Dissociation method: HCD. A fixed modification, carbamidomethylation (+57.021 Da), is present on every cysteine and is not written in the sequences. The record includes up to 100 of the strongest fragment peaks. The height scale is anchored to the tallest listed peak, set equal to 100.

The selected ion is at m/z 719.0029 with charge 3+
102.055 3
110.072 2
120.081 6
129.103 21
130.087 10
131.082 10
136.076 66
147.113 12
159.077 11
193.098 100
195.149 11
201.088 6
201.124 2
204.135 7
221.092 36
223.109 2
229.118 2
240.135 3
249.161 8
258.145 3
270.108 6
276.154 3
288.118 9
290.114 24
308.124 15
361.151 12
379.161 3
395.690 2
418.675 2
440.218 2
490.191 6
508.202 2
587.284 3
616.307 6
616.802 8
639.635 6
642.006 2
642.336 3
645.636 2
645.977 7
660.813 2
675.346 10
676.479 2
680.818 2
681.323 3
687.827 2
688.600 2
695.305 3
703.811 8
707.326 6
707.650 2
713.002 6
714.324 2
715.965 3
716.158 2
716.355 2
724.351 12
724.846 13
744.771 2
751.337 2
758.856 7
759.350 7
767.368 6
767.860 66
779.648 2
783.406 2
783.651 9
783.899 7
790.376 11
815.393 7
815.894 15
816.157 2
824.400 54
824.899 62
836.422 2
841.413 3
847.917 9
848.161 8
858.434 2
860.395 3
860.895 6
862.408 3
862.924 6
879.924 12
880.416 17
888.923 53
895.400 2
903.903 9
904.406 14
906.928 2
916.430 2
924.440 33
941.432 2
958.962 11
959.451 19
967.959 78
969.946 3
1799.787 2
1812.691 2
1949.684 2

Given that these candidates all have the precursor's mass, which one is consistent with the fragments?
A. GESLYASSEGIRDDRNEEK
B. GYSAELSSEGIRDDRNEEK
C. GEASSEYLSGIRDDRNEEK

Answer: B

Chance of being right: 99%
Peak identities:
102.055  imm E
129.103  y1-H2O
130.087  y1-NH3
131.082  int(SA-CO)
136.076  imm Y
147.113  y1
159.077  int(SA)
193.098  a2
201.088  int(AE)
201.124  int(LS)
221.092  b2
258.145  y2-H2O
270.108  int(SAE-H2O)
276.154  y2
288.118  int(SAE)
290.114  b3-H2O
308.124  b3
361.151  b4-H2O
379.161  b4
395.690  y6^2
490.191  b5-H2O
508.202  b5
616.307  y10^2
616.802  b12-H2O^2
675.346  y5
680.818  y11^2
681.323  y11^2+i
713.002  precursor-H2O^3
724.351  y12^2
724.846  y12^2+i
758.856  y13-H2O^2
759.350  y13-NH3^2
767.860  y13^2
790.376  y6
815.393  y14-H2O^2
815.894  y14-NH3^2
824.400  y14^2
824.899  y14^2+i
879.924  y15-H2O^2
880.416  y15-NH3^2
888.923  y15^2
924.440  y16^2
958.962  y17-H2O^2
959.451  y17-NH3^2
967.959  y17^2